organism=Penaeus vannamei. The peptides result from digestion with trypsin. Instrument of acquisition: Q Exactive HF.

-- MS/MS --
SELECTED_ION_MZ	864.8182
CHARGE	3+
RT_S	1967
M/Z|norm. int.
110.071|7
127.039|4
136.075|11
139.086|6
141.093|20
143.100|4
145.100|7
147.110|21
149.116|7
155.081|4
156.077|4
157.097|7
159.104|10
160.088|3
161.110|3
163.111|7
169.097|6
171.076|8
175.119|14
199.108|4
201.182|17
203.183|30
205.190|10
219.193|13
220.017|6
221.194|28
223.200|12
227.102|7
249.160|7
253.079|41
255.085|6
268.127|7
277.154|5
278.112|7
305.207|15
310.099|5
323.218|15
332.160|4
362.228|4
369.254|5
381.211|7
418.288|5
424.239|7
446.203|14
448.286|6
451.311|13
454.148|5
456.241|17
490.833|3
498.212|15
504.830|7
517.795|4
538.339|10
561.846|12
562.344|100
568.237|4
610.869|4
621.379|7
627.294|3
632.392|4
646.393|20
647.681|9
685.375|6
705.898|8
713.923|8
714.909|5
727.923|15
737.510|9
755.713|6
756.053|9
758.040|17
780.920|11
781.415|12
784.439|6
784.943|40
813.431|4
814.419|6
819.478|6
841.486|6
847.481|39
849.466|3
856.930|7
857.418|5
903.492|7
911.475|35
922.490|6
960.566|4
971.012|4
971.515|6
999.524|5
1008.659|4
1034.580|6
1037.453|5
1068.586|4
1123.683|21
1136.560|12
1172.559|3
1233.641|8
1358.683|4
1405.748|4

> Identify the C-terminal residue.
It is lysine (K).

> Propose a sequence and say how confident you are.
[iTRAQ8plex]-K[iTRAQ8plex]GTIDPAYNIPEM[Oxidation]SK[iTRAQ8plex], 99%

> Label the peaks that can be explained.
136.075: imm(Y), 332.160: int(PAY), 369.254: b1++, 424.239: y5-CH4SO++, 446.203: int(PAYN), 448.286: b3++, 451.311: y1, 456.241: y5++, 504.830: b4++, 538.339: y2, 562.344: b5++, 610.869: b6++, 621.379: y3-CH4SO, 646.393: b7++, 685.375: y3, 727.923: b8++, 737.510: b1, 784.943: b9++, 814.419: y4, 841.486: b10++, 847.481: y5-CH4SO, 911.475: y5, 1008.659: b4, 1123.683: b5, 1405.748: y10-CH4SO

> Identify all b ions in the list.
b1, b3, b4, b5, b6, b7, b8, b9 and b10.